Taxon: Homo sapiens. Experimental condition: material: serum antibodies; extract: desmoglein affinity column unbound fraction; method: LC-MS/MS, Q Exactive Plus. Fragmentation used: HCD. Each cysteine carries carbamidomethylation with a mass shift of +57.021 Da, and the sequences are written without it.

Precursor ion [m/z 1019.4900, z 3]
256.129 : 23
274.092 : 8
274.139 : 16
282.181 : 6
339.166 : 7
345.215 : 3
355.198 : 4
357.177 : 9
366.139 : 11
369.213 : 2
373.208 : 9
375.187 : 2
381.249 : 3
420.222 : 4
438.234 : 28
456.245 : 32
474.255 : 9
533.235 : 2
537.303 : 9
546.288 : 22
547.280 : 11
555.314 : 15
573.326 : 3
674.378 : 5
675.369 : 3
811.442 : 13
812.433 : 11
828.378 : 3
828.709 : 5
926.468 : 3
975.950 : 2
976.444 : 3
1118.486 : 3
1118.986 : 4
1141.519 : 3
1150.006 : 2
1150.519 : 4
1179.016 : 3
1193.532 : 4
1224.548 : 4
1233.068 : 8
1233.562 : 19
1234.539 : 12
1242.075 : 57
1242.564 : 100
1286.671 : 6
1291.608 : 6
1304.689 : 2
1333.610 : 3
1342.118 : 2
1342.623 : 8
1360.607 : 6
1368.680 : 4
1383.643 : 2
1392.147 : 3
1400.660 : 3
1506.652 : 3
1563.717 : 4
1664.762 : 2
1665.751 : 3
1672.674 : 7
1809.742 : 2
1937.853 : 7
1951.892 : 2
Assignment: SSVVTVPSSNFGTQTYTCNVDHKPSNTK at M+1
Posterior probability: 85%
Alternative assignments: something unlisted (15%)
Modified residues: only the fixed ones
Elemental formula: C129H203N37O47S
Explained intensity: 49%
Backbone bonds with an ion: 14 of 27
Protein: Immunoglobulin heavy constant gamma 2 (IGHG2, P01859)
Taxon: Homo sapiens
Measured neutral mass: 3055.448 Da (M+1 peak)
Order taken from the database: S1-V3, S9-F11, G12-Q14, T17-V20, P24-K28
Fragment ions: 256.129 is b3-H2O, 274.139 is b3, 345.215 is a4, 355.198 is b4-H2O, 373.208 is b4, 456.245 is b5-H2O, 474.255 is b5, 533.235 is int(PSSNF), 546.288 is y5, 555.314 is b6-H2O, 573.326 is b6, 674.378 is y6, 811.442 is y7, 926.468 is y8, 975.950 is y17++, 976.444 is y17++ iso1, 1141.519 is y20-NH3++, 1150.006 is y20++, 1193.532 is y21++, 1233.068 is y22-H2O++, 1233.562 is y22-NH3++, 1242.075 is y22++, 1291.608 is y23++, 1333.610 is y24-NH3++, 1342.118 is y24++, 1342.623 is y24++ iso1, 1383.643 is y12-NH3, 1400.660 is y12, 1563.717 is y13, 1664.762 is y14